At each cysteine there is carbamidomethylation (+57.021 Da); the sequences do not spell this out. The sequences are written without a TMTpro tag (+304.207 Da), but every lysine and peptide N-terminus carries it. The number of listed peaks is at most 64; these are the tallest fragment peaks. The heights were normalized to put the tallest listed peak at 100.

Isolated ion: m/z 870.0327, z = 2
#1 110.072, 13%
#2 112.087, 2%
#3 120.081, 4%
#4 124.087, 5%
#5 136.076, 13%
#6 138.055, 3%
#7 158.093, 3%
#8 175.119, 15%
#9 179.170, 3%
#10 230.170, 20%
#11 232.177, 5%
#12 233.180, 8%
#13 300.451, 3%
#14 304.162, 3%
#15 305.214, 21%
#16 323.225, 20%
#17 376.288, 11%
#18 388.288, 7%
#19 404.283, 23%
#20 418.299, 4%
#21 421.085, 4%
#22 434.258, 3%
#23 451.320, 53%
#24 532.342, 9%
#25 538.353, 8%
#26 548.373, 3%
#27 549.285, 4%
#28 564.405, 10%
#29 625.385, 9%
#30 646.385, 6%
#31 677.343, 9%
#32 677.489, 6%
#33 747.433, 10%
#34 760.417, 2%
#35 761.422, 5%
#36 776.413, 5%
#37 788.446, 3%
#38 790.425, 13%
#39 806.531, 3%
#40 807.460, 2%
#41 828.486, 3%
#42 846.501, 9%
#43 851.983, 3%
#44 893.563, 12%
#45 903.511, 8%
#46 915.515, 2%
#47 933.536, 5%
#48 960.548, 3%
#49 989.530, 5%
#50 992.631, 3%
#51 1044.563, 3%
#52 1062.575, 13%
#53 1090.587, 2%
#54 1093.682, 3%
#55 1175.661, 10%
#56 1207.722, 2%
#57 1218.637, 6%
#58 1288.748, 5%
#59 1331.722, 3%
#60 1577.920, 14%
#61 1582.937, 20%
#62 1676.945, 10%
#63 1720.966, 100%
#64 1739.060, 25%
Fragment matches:
451.320	y1 +K
564.405	y2 +I
677.489	y3 +L
806.531	y4 +E
893.563	y5 +S
992.631	y6 +V
1093.682	y7 +T
1207.722	y8 +N
404.283	b1 +V
532.342	b2 +Q
646.385	b3 +N
747.433	b4 +T
846.501	b5 +V
933.536	b6 +S
1062.575	b7 +E
1175.661	b8 +L
1288.748	b9 +I
828.486	b5-H2O
915.515	b6-H2O
1044.563	b7-H2O
376.288	a1
1739.060	precursor
305.214	whole tag
Call: VQNTVSELIK
Chance of being right: 0.99
Calculated monoisotopic mass: 1738.0486 Da
Share of listed intensity explained: 40%
From protein: 2,4-dienoyl-CoA reductase [(3E)-enoyl-CoA-producing], mitochondrial (DECR1, Q16698)
Position in protein: 124-133
Precursor neutral mass: 1738.051 Da

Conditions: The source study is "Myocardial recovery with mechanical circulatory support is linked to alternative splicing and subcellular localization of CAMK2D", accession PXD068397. Species of origin: Homo sapiens. Digestion of the proteins employed trypsin. The spectra were recorded on Q Exactive HF-X. Where isotope peaks gave a fragment's charge, it was converted to its singly charged m/z.